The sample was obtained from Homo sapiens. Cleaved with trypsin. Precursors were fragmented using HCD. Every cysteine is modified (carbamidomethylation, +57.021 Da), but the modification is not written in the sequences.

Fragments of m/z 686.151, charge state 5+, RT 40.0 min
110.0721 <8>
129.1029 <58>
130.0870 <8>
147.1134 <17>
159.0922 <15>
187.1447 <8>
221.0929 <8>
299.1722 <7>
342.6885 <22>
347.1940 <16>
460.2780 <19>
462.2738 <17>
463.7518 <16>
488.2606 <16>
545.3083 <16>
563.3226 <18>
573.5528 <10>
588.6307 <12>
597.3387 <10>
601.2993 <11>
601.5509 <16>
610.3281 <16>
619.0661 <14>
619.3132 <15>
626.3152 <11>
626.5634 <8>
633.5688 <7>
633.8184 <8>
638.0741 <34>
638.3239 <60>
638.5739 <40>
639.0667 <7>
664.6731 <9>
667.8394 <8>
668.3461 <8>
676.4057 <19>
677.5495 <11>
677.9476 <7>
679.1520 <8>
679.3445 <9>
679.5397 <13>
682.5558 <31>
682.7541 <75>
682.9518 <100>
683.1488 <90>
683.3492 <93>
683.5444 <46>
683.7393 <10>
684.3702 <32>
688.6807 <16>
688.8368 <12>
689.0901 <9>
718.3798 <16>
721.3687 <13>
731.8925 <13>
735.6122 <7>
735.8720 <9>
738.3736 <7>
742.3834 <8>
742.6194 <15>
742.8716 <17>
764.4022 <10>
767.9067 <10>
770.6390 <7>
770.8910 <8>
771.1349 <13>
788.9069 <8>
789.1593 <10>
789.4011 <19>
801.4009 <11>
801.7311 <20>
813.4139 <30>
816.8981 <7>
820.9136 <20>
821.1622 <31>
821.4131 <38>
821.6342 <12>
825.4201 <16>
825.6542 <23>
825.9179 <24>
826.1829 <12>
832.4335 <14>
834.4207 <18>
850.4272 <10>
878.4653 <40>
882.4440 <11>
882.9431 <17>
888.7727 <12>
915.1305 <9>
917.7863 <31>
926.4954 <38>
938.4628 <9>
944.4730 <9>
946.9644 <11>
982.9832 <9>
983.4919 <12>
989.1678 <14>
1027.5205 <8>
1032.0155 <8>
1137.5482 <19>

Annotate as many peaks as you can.
147.11: y(1) +K
347.19: y(3) +AE
460.28: y(4) +L
597.34: y(5) +H
299.17: y(5)²⁺
684.37: y(6) +S
342.69: y(6)²⁺
813.41: y(7) +E
926.50: y(8) +L
463.75: y(8)²⁺
610.33: y(11)²⁺ +HGV
667.84: y(12)²⁺ +D
731.89: y(13)²⁺ +K
488.26: y(13)³⁺
789.40: y(14)²⁺ +D
882.44: y(15)²⁺ +W
588.63: y(15)³⁺
946.96: y(16)²⁺ +E
664.67: y(17)³⁺ +V
1032.02: y(18)²⁺ +A
721.37: y(19)³⁺ +V
821.41: y(22)³⁺ +GDK
850.43: y(23)³⁺ +S
888.77: y(24)³⁺ +D
917.79: y(25)³⁺ +S
989.17: y(27)³⁺ +TL
462.27: b(4)
563.32: b(5) +T
676.41: b(6) +L
878.47: b(8) +SD
1137.55: b(11) +SGD
718.38: b(14)²⁺ +KVA
767.91: b(15)²⁺ +V
832.43: b(16)²⁺ +E
982.98: b(18)²⁺ +WD
801.40: b(22)³⁺
834.42: b(23)³⁺ +V
915.13: b(25)³⁺ +LE
1027.52: b(28)³⁺ +SHL
129.10: y(1)-H2O
130.09: y(1)-NH3
545.31: b(5)-H2O
682.56: prec-H2O⁵⁺
682.75: prec-NH3⁵⁺
221.09: int GY
110.07: Imm-H
159.09: Imm-W
668.35: y(12)²⁺ isotope
682.95: prec-NH3⁵⁺ isotope
683.15: prec-NH3⁵⁺ 2nd isotope
683.35: prec-NH3⁵⁺ 3rd isotope
801.73: b(22)³⁺ isotope
882.94: y(15)²⁺ isotope
983.49: b(18)²⁺ isotope

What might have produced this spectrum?
KGYLTLSDSGDKVAVEWDKDHGVLESHLAEK
Reliability: 99%

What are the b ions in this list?
b4, b5, b6, b8, b11, b14, b15, b16, b18, b22, b23, b25 and b28.

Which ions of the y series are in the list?
y1, y3, y4, y5, y6, y7, y8, y11, y12, y13, y14, y15, y16, y17, y18, y19, y22, y23, y24, y25 and y27.

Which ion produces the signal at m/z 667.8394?
Ion: y(12)²⁺. m/z: 667.8394. Corresponds to the last 12 residues (DHGVLESHLAEK), charge 2+.

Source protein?
Soluble calcium-activated nucleotidase 1 (CANT1, Q8WVQ1), residues 131 to 161.